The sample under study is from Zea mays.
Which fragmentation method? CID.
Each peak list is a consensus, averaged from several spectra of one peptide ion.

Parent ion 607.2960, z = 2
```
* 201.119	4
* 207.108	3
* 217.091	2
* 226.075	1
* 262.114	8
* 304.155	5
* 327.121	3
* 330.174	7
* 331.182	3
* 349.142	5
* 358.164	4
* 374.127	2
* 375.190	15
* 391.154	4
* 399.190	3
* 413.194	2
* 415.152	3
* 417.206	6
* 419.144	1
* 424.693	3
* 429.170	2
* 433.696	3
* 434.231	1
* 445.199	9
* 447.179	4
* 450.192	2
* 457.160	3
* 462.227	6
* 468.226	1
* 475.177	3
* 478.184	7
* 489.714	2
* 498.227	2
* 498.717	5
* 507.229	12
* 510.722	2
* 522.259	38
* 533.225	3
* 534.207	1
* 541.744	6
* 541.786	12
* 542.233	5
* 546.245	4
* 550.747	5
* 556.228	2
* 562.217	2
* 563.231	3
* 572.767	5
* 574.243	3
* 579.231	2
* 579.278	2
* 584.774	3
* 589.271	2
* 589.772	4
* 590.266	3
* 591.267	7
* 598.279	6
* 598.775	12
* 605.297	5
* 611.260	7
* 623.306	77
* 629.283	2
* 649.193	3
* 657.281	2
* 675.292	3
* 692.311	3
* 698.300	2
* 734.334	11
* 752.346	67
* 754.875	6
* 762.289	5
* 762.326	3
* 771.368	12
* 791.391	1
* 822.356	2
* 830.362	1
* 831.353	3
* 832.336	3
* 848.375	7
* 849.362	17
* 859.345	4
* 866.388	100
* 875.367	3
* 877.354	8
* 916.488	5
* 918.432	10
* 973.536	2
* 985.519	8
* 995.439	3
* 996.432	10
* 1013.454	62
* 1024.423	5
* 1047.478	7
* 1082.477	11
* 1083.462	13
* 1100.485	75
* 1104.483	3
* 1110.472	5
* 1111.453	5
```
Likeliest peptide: ISFNETFAER
How sure: secure
Lower-ranked matches: none
Modifications: none | Explained intensity: 76% | Bond coverage: 8 of 9 | Residues the ladder does not order: E9-R10
Explained peaks:
201.119,b2
262.114,FN internal
304.155,y2
330.174,b3-H2O
331.182,b3-H2O+i
349.142,SFN internal
358.164,y3-NH3
375.190,y3
391.154,FNE internal
424.693,y7-H2O²⁺
433.696,y7²⁺
434.231,a4
445.199,b4-NH3
462.227,b4
478.184,SFNE internal
498.227,y8-H2O²⁺
498.717,y8-NH3²⁺
507.229,y8²⁺
522.259,y4
541.744,y9-H2O²⁺
542.233,y9-NH3²⁺
550.747,y9²⁺
574.243,b5-NH3
591.267,b5
598.279,p-H2O²⁺
598.775,p-NH3²⁺
605.297,y5-H2O
623.306,y5
675.292,b6-NH3
692.311,b6
734.334,y6-H2O
752.346,y6
822.356,b7-NH3
848.375,y7-H2O
849.362,y7-NH3
866.388,y7
995.439,y8-H2O
996.432,y8-NH3
1013.454,y8
1082.477,y9-H2O
1083.462,y9-NH3
1100.485,y9